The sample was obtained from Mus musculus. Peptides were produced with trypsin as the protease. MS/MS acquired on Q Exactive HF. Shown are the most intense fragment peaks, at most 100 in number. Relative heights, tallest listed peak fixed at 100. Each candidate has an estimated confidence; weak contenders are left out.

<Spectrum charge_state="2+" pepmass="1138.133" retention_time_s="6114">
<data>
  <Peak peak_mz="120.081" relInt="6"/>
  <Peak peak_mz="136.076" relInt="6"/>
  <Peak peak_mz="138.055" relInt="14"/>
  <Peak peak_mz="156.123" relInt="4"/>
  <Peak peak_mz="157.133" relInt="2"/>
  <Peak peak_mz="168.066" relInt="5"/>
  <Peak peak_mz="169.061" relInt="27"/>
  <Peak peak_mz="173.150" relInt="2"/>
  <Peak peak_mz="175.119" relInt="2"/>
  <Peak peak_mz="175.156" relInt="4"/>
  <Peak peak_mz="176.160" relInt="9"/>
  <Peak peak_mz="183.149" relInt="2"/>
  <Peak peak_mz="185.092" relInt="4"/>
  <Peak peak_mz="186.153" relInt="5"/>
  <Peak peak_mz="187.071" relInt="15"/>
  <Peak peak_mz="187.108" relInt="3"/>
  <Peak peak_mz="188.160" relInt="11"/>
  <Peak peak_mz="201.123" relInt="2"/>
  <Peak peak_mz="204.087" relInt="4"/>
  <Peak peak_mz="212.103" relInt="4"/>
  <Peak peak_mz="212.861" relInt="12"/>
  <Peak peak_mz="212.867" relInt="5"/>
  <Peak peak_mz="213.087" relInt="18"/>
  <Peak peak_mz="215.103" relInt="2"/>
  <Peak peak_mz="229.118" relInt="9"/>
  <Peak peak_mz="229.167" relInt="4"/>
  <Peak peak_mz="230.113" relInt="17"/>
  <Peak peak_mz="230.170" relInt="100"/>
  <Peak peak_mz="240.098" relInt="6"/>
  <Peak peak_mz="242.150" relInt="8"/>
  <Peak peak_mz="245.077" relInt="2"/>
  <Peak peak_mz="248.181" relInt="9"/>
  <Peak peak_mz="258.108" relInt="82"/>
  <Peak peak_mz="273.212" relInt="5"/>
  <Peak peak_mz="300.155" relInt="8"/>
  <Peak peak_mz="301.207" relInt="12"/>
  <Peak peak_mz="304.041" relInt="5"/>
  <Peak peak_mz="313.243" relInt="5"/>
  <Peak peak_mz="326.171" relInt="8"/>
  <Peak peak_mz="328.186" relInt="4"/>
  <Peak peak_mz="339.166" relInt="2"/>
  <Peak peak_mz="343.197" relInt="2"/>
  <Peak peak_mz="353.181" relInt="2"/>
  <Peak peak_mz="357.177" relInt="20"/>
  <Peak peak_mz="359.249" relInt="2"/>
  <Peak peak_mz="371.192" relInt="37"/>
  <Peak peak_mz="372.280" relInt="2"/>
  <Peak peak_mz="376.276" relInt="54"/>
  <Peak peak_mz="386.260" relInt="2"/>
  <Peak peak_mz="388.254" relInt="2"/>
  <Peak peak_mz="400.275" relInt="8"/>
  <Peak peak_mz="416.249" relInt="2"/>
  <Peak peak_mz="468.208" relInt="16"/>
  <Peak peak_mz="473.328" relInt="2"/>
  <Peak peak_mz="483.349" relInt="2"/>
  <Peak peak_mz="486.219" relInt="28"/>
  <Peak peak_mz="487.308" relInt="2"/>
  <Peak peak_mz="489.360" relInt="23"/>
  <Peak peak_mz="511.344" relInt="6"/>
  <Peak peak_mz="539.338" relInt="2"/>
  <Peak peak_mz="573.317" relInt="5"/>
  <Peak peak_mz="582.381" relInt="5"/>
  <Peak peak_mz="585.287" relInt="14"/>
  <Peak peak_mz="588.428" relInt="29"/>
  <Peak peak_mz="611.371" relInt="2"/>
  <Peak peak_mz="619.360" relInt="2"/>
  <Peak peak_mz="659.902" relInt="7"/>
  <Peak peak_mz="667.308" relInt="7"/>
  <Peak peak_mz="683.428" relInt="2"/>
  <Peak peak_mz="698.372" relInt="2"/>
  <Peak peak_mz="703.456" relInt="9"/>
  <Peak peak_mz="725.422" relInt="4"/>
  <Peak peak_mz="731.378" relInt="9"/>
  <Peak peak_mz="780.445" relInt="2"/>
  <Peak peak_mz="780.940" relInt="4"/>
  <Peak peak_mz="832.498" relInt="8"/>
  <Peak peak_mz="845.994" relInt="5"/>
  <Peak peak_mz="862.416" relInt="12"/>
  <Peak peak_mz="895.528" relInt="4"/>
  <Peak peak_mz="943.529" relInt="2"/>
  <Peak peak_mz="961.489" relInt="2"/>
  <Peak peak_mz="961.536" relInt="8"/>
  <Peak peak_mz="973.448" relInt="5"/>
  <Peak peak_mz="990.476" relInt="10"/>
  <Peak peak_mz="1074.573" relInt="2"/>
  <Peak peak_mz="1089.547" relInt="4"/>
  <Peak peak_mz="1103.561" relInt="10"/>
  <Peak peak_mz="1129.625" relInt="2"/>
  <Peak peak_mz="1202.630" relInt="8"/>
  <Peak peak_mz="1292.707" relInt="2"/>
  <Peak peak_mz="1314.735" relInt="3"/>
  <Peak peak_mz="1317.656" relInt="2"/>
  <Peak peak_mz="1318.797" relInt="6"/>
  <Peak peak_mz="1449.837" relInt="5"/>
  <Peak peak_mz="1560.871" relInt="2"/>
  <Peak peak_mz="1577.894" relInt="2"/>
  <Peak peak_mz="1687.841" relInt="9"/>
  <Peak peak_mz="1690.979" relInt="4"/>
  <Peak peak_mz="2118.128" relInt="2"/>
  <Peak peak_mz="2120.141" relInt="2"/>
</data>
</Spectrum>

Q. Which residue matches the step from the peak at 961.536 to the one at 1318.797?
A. Spacing 357.261 -> lysine (K) with a TMT 6/10/11-plex tag, residue mass 357.258.

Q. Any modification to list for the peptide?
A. Yes - acetylation on the N-terminus, a TMT 6/10/11-plex tag on K10 and a TMT 6/10/11-plex tag on K16.

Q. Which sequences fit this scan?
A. {"(+42.01)-SGALDVLQMK(+229.16)EEDVLK(+229.16)": 0.99}

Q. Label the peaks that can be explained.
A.
  169.061 b2-H2O
  187.071 b2
  187.108 internal DV-CO
  201.123 internal LD-CO
  215.103 internal DV
  229.118 internal LD
  230.113 a3
  230.170 cleaved tag
  240.098 b3-H2O
  242.150 internal LQ
  245.077 internal ED
  258.108 b3
  300.155 internal ALD
  328.186 internal LDV
  343.197 a4
  353.181 b4-H2O
  357.177 internal GALD
  359.249 y1-NH3
  371.192 b4
  376.276 y1
  468.208 b5-H2O
  486.219 b5
  487.308 internal K(+229.16)E
  489.360 y2
  585.287 b6
  588.428 y3
  698.372 b7
  703.456 y4
  725.422 y8++
  731.378 internal K(+229.16)EED
  780.445 y9-H2O++
  780.940 y9-NH3++
  832.498 y5
  845.994 y10++
  895.528 y11++
  943.529 y6-H2O
  961.536 y6
  1129.625 p-NH3++
  1314.735 b10
  1318.797 y7
  1449.837 y8
  1560.871 y9-NH3
  1577.894 y9
  1687.841 b13
  1690.979 y10